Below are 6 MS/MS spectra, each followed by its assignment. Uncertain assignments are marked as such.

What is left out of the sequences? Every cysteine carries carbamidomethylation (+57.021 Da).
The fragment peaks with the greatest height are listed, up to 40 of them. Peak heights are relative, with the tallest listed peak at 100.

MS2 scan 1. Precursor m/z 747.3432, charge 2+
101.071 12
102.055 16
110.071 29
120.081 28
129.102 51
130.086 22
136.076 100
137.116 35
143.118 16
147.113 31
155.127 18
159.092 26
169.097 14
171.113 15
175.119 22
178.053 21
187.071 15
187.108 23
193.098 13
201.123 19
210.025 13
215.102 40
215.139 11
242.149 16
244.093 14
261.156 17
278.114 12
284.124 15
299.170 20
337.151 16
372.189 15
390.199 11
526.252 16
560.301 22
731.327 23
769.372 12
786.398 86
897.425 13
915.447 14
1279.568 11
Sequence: VDSGGYEPEGLENK [very high]
Error: +2.5 ppm
Explained intensity: 64%
Bond coverage: 7 of 13
Order not fixed by the main ion series: V1-D2, S3-Y6, P8-E9, G10-L11
Assignments:
102.055,imm. E
129.102,y1-H2O
130.086,y1-NH3
136.076,imm. Y
143.118,internal-GL-CO
147.113,y1
171.113,internal-GL
187.071,internal-EG
187.108,a2
215.102,b2
244.093,internal-EN
261.156,y2
278.114,internal-GGY
284.124,b3-H2O
372.189,y3-H2O
390.199,y3
526.252,internal-PEGLE
560.301,y5
769.372,y7-NH3
786.398,y7
897.425,y8-H2O
915.447,y8
1279.568,y12

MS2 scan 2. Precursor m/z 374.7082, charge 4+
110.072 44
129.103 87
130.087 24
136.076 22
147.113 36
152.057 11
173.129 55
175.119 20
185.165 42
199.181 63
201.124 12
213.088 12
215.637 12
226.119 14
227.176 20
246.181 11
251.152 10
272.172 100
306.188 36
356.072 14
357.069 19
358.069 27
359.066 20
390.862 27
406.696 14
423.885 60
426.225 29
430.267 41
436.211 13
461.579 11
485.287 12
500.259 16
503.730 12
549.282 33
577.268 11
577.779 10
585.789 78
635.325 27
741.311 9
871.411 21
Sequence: ILVGNKGCSHPSVK [very high]
Error: +4.0 ppm
Explained intensity: 52%
Bond coverage: 8 of 13
Order not fixed by the main ion series: G4-N5, G7-H10, P11-S12
Assignments:
110.072,imm. H
129.103,y1-H2O
130.087,y1-NH3
147.113,y1
199.181,a2
215.637,y4(2+)
227.176,b2
246.181,y2
390.862,y11(3+)
423.885,y12(3+)
430.267,y4
436.211,y8(2+)
461.579,y13(3+)
500.259,y9(2+)
585.789,y11(2+)
635.325,y12(2+)
871.411,y8

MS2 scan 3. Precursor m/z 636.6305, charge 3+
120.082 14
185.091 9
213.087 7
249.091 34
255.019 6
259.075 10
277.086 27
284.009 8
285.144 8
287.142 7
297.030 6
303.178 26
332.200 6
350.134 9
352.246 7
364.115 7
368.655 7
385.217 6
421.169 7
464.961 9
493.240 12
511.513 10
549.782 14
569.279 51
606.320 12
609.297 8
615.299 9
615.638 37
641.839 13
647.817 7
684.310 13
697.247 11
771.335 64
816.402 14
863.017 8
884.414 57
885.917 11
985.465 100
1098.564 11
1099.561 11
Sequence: M[Oxidation]ESDFALLTLSDHEQR [very high]
Error: -1.8 ppm
Explained intensity: 78%
Bond coverage: 11 of 15
Order not fixed by the main ion series: M1-E2, D4-F5, H13-E14, Q15-R16
Assignments:
120.082,imm. F
213.087,b2-CH4SO
249.091,a2
259.075,b2-H2O
277.086,b2
285.144,y4(2+)
303.178,y2
350.134,internal-SDF
364.115,b3
421.169,internal-SDFA
493.240,y8(2+)
549.782,y9(2+)
569.279,y4
606.320,y10(2+)
615.299,precursor-CH4SO(3+)
641.839,y11(2+)
684.310,y5
697.247,b6
771.335,y6
816.402,y14(2+)
884.414,y7
985.465,y8
1098.564,y9
1099.561,y9 isotope

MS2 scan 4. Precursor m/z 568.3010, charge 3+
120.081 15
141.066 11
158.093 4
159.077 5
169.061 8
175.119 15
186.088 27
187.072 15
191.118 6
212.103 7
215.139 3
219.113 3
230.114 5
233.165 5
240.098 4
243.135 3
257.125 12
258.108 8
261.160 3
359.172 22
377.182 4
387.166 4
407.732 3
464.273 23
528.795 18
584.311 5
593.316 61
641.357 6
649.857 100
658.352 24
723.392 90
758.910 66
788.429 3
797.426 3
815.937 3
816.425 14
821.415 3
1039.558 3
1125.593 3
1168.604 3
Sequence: ANAFLEELRPGSLER via the M+1 peak [low]; else AN[Deamidated]AFLEELRPGSLER [low]
Assignments (first sequence):
120.081,imm. F
158.093,a2
169.061,b2-NH3
175.119,y1
186.088,b2
191.118,internal-AF-CO
215.139,internal-LE-CO
219.113,internal-AF
233.165,internal-FL-CO
240.098,b3-NH3
243.135,internal-LE
257.125,b3
261.160,internal-FL
387.166,b4-NH3
407.732,y7(2+)
464.273,y8(2+)
528.795,y9(2+)
584.311,y10-H2O(2+)
593.316,y10(2+)
649.857,y11(2+)
658.352,y6
723.392,y12(2+)
758.910,y13(2+)
797.426,y7-NH3
815.937,y14(2+)
1039.558,y9-NH3
1168.604,y10-NH3

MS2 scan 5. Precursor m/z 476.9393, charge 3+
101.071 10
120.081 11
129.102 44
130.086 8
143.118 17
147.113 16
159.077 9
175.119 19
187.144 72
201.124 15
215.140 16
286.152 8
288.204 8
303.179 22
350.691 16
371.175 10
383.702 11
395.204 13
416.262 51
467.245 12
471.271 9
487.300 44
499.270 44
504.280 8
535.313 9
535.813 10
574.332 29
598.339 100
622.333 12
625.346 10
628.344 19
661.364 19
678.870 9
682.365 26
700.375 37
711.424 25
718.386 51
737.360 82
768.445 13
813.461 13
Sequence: [Carbamyl]-KPMVVLGSSALQR [very high]
Error: +2.9 ppm
Explained intensity: 53%
Bond coverage: 9 of 12
Order not fixed by the main ion series: K1-V4
Assignments:
101.071,imm. Q
159.077,internal-SA
175.119,y1
286.152,y2-NH3
303.179,y2
350.691,y7-H2O(2+)
416.262,y3
487.300,y4
499.270,b4
574.332,y5
598.339,b5
661.364,y6
700.375,y7-H2O
711.424,b6
718.386,y7
768.445,b7
813.461,y8-H2O

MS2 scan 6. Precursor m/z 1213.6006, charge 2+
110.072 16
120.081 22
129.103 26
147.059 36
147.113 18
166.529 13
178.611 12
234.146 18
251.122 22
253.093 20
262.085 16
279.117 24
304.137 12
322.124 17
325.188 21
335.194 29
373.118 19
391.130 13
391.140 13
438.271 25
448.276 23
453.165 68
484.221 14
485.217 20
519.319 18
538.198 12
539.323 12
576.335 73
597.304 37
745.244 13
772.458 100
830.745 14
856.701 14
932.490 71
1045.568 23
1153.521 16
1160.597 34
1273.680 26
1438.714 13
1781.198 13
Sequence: [Carbamyl]-MFMSELSGNIIDICPVGALTSK [very high]
Error: +7.2 ppm
Explained intensity: 72%
Bond coverage: 13 of 21
Order not fixed by the main ion series: M1-F2, S4-I10, P15-V16
Assignments:
120.081,imm. F
129.103,y1-H2O
147.059,a1
147.113,y1
234.146,y2
251.122,internal-FM-CO
279.117,internal-FM
322.124,b2
325.188,internal-PVGA
335.194,y3
438.271,internal-PVGAL
448.276,y4
453.165,b3
519.319,y5
539.323,internal-PVGALT
576.335,y6
772.458,y8
932.490,y9
1045.568,y10
1153.521,b10
1160.597,y11
1273.680,y12

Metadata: Derived from Homo sapiens. Proteins were digested with trypsin. Dissociation method: HCD.